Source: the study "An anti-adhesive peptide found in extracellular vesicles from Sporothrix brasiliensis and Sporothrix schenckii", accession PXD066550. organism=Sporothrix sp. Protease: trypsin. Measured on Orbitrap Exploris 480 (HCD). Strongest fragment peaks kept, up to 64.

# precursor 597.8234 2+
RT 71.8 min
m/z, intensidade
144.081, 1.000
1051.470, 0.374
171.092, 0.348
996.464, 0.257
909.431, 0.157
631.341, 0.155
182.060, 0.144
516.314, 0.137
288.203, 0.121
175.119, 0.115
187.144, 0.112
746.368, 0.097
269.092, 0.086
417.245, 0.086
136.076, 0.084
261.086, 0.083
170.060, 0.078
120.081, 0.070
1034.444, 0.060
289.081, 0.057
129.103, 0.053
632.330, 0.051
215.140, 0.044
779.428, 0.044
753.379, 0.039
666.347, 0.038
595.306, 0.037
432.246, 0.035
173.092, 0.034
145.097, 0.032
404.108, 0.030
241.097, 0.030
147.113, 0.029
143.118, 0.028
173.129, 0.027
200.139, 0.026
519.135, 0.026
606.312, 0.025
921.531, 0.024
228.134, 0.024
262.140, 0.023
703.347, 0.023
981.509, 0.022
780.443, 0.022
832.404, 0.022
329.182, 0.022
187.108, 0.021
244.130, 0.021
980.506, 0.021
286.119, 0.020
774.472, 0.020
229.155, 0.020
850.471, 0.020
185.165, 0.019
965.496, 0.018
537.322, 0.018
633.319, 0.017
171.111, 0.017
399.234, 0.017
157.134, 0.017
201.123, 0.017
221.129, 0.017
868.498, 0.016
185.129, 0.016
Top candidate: TLNLFSVSDAK (confidence 0.90)
Precursor error: +2.5 ppm | Residues the ladder does not order: T1-L2, S6-A10
Peak assignments: 147.113 -> y1 | 606.312 -> y6 | 753.379 -> y7 | 980.506 -> y9 | 215.140 -> b2 | 329.182 -> b3 | 129.103 -> y1-H2O | 200.139 -> y2-H2O | 201.123 -> y2-NH3 | 187.144 -> a2 | 120.081 -> imm. F | 981.509 -> y9 isotope